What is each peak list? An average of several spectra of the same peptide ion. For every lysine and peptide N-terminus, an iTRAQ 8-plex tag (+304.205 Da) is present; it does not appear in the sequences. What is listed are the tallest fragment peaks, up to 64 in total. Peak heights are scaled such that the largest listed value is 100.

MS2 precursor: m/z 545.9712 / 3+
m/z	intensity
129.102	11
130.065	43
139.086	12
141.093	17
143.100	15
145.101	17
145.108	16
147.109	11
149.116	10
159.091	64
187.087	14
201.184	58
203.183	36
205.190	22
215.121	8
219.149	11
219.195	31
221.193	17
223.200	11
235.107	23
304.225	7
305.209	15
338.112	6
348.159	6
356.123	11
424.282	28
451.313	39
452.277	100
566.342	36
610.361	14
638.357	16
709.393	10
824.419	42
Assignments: Imm-W at 159.09, intact tag at 305.21, a1 at 424.28, y1 at 451.31, b1 at 452.28, y2 at 566.34, a2 at 610.36, b2 at 638.36, b3 at 709.39, b4 at 824.42
Best hit: FWADFVDK (high)
Modified residues: only the fixed ones; Elemental formula: C65[13C]14H114N16[15N]2O19; Calculated mass: 1634.8918 Da; Source protein: Glutathione S-transferase U20 (GSTU20, Q8L7C9)

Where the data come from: Sample species: Arabidopsis thaliana. Peptides were fragmented with HCD.